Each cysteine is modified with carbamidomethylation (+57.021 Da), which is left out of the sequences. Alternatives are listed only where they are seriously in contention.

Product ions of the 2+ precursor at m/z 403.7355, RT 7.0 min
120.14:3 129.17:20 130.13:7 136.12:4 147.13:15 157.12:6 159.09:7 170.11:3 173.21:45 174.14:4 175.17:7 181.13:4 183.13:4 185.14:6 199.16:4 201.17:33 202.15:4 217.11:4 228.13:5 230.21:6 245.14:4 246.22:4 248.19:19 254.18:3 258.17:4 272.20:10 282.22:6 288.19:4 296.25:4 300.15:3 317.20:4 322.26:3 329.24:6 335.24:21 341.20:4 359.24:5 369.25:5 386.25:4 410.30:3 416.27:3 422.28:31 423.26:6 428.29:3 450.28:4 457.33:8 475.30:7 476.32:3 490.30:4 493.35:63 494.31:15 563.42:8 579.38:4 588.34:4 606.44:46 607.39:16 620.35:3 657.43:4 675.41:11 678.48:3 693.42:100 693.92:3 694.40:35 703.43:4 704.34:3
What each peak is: 129.17 (y1-H2O), 147.13 (y1), 173.21 (a2), 183.13 (b2-H2O), 201.17 (b2), 230.21 (y2-H2O), 248.19 (y2), 296.25 (b3-H2O), 317.20 (y3-H2O), 335.24 (y3), 422.28 (y4), 423.26 (y4 iso1), 475.30 (y5-H2O), 493.35 (y5), 494.31 (y5 iso1), 588.34 (y6-H2O), 606.44 (y6), 607.39 (y6 iso1), 675.41 (y7-H2O), 693.42 (y7)
Candidate: ISIASSTK [0.99]
PTMs: none
Chemical formula: C34H63N9O13
Calculated mass: 805.4545 Da
Error: +2.4 ppm
Matched intensity: 67%
Bond coverage: 7 of 7
Protein: FeS assembly protein SufD (Nmar_0496, A9A1A6)
Protein positions: 63-70
Precursor neutral mass: 805.456 Da

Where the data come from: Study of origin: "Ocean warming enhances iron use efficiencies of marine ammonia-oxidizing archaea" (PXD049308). The specimen is from Nitrosopumilus maritimus SCM1. Recorded for this sample: strain: SCM1; material: whole cells; medium: trace metal clean medium with 1 mM ammonia. The sample was digested using trypsin. Note that the instrument was Orbitrap Fusion. Low-resolution MS/MS; allow 0.5 m/z on fragment masses.